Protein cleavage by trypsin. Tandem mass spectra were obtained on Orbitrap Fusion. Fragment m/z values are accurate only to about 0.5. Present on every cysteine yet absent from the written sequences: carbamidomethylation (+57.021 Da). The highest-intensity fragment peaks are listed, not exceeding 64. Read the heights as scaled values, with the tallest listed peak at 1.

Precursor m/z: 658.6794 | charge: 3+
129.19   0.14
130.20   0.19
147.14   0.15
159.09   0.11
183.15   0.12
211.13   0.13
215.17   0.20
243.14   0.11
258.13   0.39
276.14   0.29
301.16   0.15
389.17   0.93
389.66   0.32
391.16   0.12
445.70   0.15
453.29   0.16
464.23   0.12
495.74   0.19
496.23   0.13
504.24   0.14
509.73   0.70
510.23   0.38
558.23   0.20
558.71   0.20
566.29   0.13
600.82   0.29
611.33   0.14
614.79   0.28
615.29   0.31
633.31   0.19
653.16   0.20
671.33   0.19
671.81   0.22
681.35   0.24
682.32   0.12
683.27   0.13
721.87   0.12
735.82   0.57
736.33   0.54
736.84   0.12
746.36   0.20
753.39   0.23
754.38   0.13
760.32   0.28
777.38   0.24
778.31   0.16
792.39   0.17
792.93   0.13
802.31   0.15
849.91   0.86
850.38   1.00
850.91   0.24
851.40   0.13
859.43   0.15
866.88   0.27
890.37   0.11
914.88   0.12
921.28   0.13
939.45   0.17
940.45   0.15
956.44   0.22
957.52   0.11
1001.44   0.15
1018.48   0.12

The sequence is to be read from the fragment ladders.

At charge 3+, a precursor m/z of 658.6794 gives a neutral mass of 1973.016 Da.

y-ion series, C-terminus onward, starting at 19.018 (water plus a proton):
y1 147.14: +128.12 = K/Q
y2 276.14: +129.00 = E
y3 391.16: +115.02 = D
y4 504.24: +113.08 = L/I
y5 633.31: +129.07 = E
y6 746.36: +113.05 = L/I
y7 859.43: +113.07 = L/I
y8 956.44: +97.01 = P
MH+ minus the last y ion: 1017.58 = residues not identified by this step

b-ion series, N-terminus onward, starting at 1.007 (a proton):
b ion 777.38: +776.37 = residues not identified by this step
b ion 890.37: +112.99 = L/I
b ion 1018.48: +128.11 = K/Q

The steps fix [gap 776.37]L(K/Q)PLLELDE(K/Q), where a mass stands for residues that they leave open. I and L are not distinguished.

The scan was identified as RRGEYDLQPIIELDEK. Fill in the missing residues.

- RRGEYD: calculated 776.357, observed 776.37
The peptide's calculated mass is 1973.022 Da.

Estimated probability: 99%
Assignments:
  147.14 y1
  276.14 y2
  391.16 y3
  504.24 y4
  633.31 y5
  746.36 y6
  859.43 y7
  956.44 y8
  777.38 b6
  389.17 b6++
  890.37 b7
  445.70 b7++
  1018.48 b8
  509.73 b8++
  558.23 b9++
  615.29 b10++
  671.33 b11++
  735.82 b12++
  792.39 b13++
  850.38 b14++
  258.13 y2-H2O
  760.32 b6-NH3
  129.19 a1 or y1-H2O
  957.52 y8 iso1